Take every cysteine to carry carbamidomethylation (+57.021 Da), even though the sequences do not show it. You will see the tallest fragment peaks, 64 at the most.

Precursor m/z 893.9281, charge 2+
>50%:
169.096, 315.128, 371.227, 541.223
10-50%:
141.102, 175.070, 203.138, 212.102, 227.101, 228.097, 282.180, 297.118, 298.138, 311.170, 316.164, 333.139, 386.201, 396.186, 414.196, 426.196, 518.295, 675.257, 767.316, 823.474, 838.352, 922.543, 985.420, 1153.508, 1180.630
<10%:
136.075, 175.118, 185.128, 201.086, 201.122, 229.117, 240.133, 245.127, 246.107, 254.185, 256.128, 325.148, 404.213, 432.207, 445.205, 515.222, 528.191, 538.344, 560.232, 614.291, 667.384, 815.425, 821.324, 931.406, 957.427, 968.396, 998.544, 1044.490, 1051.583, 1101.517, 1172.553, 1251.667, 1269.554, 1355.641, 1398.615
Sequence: SSASVPNVDDPEAFPALA (confidence 0.90)
Modifications: none
Theoretical neutral mass: 1785.8421 Da
Precursor mass error: -0.3 ppm
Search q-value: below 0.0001
Order not fixed by the main ion series: P6-D10, P11-A13, P15-A16, L17-A18
Fragment annotation:
- 175.070: b2
- 185.128: y2-H2O
- 203.138: y2
- 228.097: b3-H2O
- 246.107: b3
- 282.180: int. PAL
- 298.138: int. PEA
- 311.170: int. VPN
- 315.128: b4-H2O
- 316.164: int. AFP
- 333.139: b4
- 371.227: y4
- 404.213: a5
- 414.196: b5-H2O
- 426.196: int. PNVD
- 432.207: b5
- 445.205: int. PEAF
- 518.295: y5
- 541.223: int. PNVDD
- 815.425: y8
- 1269.554: b13
- 1355.641: y13
- 1398.615: b14-H2O
Another precursor seems to contribute: TFEHVTSEIGAEEAEEVGVEHLLR (3+, m/z 894.44): y1 175.118, b4 515.222, y4 538.344, b5 614.291, y5 667.384, y7 823.474, y8 922.543, b8 931.406, b9 1044.490, y9 1051.583, b10 1101.517, b11 1172.553, y10 1180.630, y11 1251.667

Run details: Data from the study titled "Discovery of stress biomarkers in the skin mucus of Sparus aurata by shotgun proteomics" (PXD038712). Organism: Sparus aurata. Experimental condition: material: skin mucus; treatment: hypoxia. The proteins had been digested by trypsin. Measurements were performed with Q Exactive as the instrument.